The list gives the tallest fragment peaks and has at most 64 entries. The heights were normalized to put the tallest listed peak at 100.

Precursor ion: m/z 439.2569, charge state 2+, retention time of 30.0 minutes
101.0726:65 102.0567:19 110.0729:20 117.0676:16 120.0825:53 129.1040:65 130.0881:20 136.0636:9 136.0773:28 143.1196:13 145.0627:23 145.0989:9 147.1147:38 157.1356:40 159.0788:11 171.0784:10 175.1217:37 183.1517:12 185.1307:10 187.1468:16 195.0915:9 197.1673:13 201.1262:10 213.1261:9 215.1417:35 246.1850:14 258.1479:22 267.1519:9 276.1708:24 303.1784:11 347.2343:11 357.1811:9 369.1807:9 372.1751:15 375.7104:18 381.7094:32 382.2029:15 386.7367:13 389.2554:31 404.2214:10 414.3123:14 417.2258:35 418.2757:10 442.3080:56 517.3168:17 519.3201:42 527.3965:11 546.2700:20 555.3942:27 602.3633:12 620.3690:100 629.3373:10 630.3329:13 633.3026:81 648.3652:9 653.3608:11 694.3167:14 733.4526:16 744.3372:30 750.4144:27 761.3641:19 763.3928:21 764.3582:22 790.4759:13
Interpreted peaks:
ion	m/z
a_2	117.0676
y_1-H2O	129.1040
y_1-NH3	130.0881
b_2	145.0627
y_1	147.1147
y_4-NH3++	201.1262
y_2	246.1850
b_3	258.1479
y_3	347.2343
y_8-H2O++	386.7367
y_4	418.2757
y_5	519.3201
y_6-H2O	602.3633
y_6	620.3690
y_7	733.4526
y_8	790.4759
Likeliest peptide: SGLTTATVK - 90%
Chemical formula: C37H68N10O14; Calculated mass: 876.4916 Da; Bonds covered: 8 of 8; Order not shown by the fragments: none

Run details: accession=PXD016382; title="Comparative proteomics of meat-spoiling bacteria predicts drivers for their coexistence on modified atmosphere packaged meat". Conditions of this sample: material: bacterial cells; medium: meat simulation medium; time: exponential growth phase. Cleaved with trypsin. Setup: Q Exactive HF-X, HCD.